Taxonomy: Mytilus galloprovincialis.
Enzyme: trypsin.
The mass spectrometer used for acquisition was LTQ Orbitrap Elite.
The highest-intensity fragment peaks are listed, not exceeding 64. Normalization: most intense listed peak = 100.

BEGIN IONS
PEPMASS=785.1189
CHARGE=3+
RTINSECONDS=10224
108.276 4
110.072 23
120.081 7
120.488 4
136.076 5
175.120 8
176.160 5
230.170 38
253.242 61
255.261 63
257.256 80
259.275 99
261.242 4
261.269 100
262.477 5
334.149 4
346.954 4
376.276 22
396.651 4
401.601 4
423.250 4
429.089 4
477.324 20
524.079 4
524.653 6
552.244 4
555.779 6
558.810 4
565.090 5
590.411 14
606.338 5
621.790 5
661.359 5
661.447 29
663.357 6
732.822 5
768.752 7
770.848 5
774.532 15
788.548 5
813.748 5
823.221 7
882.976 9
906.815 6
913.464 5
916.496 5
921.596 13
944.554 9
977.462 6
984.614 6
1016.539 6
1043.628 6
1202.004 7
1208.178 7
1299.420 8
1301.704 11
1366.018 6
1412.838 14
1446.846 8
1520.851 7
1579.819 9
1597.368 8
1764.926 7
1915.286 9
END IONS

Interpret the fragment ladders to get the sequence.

A precursor at m/z 785.1189 with charge 3+ means a neutral mass of 2352.335 Da.

y series (read from the C-terminus; start 19.018, water plus a proton):
y1 376.276: +357.258 = K(+229.16)
y2 477.324: +101.048 = T
y3 590.411: +113.087 = L/I
y4 661.447: +71.036 = A
y5 774.532: +113.085 = L/I
y6 921.596: +147.064 = F
The last y ion falls 1431.75 short of MH+, which corresponds to a gap, left open

The b series goes from the N-terminus, and its starting value is a proton (1.007):
b ion 944.554: +943.547 = a gap, left open
b ion 1043.628: +99.074 = V
b ion 1301.704: +258.076 = perhaps E + E
b ion 1579.819: +278.115 = a gap that may be F + M (this step gives no order)

Joining the ladders at b 1301.704 and y 921.596: 131.05 = M

Together the steps give (943.547 Da)V(258.076 Da)MFLALTK[+229.1629], with each open stretch written as its mass. L stands for leucine or isoleucine, which have the same mass.

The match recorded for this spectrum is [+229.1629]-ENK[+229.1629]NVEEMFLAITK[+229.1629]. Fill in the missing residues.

The gap of 943.547 is [+229.1629]-ENK[+229.1629]N, calculated 943.549.
The gap of 258.076 is EE, calculated 258.085.
Its calculated mass is 2352.333 Da, and the precursor gives 2352.335.

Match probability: 99%
Marked peaks: 376.276 [y1+], 477.324 [y2+], 590.411 [y3+], 661.447 [y4+], 774.532 [y5+], 921.596 [y6+], 944.554 [b4+], 1043.628 [b5+], 1301.704 [b7+], 1579.819 [b9+], 120.081 [imm. F], 230.170 [tag ion]